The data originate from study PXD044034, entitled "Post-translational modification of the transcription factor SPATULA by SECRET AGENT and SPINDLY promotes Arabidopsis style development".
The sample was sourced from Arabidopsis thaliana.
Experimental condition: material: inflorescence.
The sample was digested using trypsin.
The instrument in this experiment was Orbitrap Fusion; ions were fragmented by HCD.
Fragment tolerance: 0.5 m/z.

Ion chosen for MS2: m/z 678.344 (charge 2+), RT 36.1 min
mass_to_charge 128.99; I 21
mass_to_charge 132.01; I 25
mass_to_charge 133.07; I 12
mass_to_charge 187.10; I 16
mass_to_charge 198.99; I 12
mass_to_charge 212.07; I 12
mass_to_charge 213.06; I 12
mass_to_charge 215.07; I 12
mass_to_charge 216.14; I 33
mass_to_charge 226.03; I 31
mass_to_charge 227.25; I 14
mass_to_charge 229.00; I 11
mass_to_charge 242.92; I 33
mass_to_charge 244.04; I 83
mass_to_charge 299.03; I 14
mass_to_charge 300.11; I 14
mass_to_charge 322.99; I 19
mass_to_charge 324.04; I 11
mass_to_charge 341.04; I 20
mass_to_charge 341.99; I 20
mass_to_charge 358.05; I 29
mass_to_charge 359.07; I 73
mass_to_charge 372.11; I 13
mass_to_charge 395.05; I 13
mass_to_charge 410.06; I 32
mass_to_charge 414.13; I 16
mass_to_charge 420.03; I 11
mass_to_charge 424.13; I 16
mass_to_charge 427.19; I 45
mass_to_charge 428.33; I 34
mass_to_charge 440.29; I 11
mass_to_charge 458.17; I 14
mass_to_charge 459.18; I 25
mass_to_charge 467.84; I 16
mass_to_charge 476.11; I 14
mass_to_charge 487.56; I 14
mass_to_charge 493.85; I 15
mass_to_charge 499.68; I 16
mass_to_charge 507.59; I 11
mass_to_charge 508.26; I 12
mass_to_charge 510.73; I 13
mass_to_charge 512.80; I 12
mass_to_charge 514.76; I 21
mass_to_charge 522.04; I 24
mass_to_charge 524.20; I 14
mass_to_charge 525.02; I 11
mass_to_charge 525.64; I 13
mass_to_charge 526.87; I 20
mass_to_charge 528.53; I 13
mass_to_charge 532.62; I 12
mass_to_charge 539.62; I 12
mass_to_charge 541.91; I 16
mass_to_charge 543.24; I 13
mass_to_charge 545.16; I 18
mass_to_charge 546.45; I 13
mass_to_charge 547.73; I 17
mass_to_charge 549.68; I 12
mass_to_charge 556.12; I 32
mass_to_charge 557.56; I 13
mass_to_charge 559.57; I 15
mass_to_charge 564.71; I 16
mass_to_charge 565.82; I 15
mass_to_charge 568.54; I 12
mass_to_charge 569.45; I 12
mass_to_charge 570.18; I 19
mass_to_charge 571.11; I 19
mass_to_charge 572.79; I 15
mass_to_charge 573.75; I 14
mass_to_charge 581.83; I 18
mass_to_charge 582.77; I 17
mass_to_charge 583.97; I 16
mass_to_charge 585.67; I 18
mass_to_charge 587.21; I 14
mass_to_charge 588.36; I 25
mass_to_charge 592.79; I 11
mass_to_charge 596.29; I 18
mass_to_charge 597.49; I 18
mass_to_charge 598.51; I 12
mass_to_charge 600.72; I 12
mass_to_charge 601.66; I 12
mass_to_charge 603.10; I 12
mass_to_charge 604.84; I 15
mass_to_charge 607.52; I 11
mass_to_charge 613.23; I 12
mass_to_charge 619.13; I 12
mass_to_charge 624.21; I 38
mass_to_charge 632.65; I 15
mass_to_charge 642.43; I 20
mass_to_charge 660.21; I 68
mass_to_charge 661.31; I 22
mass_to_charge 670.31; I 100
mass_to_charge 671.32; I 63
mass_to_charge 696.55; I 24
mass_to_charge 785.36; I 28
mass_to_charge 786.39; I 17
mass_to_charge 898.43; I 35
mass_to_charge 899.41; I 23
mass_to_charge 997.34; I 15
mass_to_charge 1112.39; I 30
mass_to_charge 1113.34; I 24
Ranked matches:
1. N[+0.9840]QDVLDPNSKPK: 55%
2. NQ[+0.9840]DVLDPNSKPK: 20%
3. NQDVLDPN[+0.9840]SKPK: 5%
Observed mass: 1354.673 Da
Matched peaks (best match): y1-18 (128.99), a2 (216.14), b2-18 or y2-18 (226.03), b2 or y2 (244.04), b3-18 (341.04), b3-17 (341.99), b3 (359.07), y3 (372.11), b4 (458.17), y4 (459.18), a5 (543.24), b5 (571.11), y6 (670.31), y7 (785.36), y7 isotope (786.39), y8 (898.43), y8 isotope (899.41), b10 or y10 (1112.39)